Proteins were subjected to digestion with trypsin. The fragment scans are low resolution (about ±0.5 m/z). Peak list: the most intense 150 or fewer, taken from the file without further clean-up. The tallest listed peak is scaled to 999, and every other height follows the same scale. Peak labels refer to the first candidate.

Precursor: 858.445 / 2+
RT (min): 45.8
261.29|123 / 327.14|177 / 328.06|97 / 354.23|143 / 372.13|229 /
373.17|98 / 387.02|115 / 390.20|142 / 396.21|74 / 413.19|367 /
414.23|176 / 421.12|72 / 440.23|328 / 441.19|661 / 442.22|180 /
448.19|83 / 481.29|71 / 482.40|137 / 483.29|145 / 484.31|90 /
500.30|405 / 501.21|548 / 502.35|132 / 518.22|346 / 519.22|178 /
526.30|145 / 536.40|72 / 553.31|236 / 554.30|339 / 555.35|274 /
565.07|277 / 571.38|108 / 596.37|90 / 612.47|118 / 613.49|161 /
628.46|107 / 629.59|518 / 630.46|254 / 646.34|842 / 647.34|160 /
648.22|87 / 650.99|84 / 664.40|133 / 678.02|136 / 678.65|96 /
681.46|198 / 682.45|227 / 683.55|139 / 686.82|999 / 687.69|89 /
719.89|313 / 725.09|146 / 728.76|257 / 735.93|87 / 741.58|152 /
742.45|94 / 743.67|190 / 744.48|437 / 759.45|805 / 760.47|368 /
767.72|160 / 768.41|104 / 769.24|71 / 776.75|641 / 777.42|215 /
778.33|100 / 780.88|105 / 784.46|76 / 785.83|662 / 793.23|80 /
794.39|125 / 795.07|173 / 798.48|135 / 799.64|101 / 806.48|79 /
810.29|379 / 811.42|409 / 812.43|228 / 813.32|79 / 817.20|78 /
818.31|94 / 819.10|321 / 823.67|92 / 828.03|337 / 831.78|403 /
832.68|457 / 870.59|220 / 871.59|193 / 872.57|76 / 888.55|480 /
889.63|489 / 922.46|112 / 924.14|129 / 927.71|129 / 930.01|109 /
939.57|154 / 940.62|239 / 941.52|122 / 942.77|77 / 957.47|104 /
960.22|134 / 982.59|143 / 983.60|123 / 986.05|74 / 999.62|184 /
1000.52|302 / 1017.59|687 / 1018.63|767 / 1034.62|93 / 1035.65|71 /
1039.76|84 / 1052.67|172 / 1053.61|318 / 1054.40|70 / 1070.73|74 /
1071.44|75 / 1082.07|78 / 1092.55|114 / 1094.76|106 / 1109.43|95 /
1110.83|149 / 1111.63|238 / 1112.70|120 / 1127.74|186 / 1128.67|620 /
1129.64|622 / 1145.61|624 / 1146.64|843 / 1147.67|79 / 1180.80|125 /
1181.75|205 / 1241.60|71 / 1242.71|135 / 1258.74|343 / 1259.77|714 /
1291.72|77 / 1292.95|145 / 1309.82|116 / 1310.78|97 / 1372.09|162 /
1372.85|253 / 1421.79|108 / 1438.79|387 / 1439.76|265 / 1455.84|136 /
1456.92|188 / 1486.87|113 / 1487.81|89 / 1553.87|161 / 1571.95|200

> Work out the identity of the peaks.
261.29 = y2 +NK | 390.20 = y3 +E | 518.22 = y4 +Q | 646.34 = y5 +K | 759.45 = y6 +L | 888.55 = y7 +E | 1017.59 = y8 +E | 1145.61 = y9 +Q | 1258.74 = y10 +L | 1486.87 = y12 +DL | 571.38 = b5 | 957.47 = b8 +QEE | 1070.73 = b9 +L | 1455.84 = b12 +KQE | 1241.60 = y10-NH3 | 327.14 = b3-H2O | 440.23 = b4-H2O | 441.19 = b4-NH3 | 553.31 = b5-H2O | 554.30 = b5-NH3 | 681.46 = b6-H2O | 682.45 = b6-NH3 | 811.42 = b7-NH3 | 939.57 = b8-H2O | 442.22 = b4-NH3 isotope | 647.34 = y5 isotope | 760.47 = y6 isotope | 812.43 = b7-NH3 isotope | 1487.81 = y12 isotope

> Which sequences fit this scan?
QTDLLQEELKQENK (prob. 0.99)